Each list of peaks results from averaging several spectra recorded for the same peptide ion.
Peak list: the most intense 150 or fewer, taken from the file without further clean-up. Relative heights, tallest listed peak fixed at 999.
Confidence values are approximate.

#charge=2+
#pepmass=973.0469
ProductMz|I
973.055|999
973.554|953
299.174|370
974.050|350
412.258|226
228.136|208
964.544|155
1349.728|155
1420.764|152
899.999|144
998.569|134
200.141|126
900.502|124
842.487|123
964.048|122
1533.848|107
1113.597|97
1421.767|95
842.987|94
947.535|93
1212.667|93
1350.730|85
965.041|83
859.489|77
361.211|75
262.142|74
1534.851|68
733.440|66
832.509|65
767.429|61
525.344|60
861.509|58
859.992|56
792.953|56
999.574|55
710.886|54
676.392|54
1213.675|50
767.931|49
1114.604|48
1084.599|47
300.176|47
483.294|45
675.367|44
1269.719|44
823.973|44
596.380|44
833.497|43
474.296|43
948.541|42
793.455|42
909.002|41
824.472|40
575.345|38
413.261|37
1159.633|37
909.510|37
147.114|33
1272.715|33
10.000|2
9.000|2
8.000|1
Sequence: NIAIIAHVDHGKTTLVDK
Estimated confidence: confident, 99%
Modified residues: none; Share of listed intensity explained: 97%; Protein's organism: Escherichia coli; Residues whose order the peaks leave open: N1-I2, G11-K12
Assigned peaks:
m/z 147.114: y1
m/z 262.142: y2
m/z 361.211: y3
m/z 474.296: y4
m/z 575.345: y5
m/z 676.392: y6
m/z 861.509: y8
m/z 998.569: y9
m/z 1113.597: y10
m/z 1212.667: y11
m/z 1349.728: y12
m/z 675.367: y12++
m/z 1420.764: y13
m/z 710.886: y13++
m/z 1533.848: y14
m/z 767.429: y14++
m/z 823.973: y15++
m/z 859.489: y16++
m/z 228.136: b2
m/z 299.174: b3
m/z 412.258: b4
m/z 525.344: b5
m/z 596.380: b6
m/z 733.440: b7
m/z 832.509: b8
m/z 947.535: b9
m/z 1084.599: b10
m/z 1269.719: b12
m/z 792.953: b15++
m/z 842.487: b16++
m/z 899.999: b17++
m/z 200.141: a2
m/z 964.048: parent-H2O++
m/z 973.055: parent++
m/z 300.176: b3 isotope
m/z 413.261: b4 isotope
m/z 767.931: y14++ isotope
m/z 793.455: b15++ isotope
m/z 824.472: y15++ isotope
m/z 842.987: b16++ isotope
m/z 859.992: y16++ isotope
m/z 900.502: b17++ isotope
m/z 948.541: b9 isotope
m/z 964.544: parent-H2O++ isotope
m/z 965.041: parent-H2O++ 2nd isotope
m/z 973.554: parent++ isotope
m/z 974.050: parent++ 2nd isotope
m/z 999.574: y9 isotope
m/z 1114.604: y10 isotope
m/z 1213.675: y11 isotope
m/z 1350.730: y12 isotope
m/z 1421.767: y13 isotope
m/z 1534.851: y14 isotope

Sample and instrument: Taxon: Escherichia coli. Frag. method: HCD.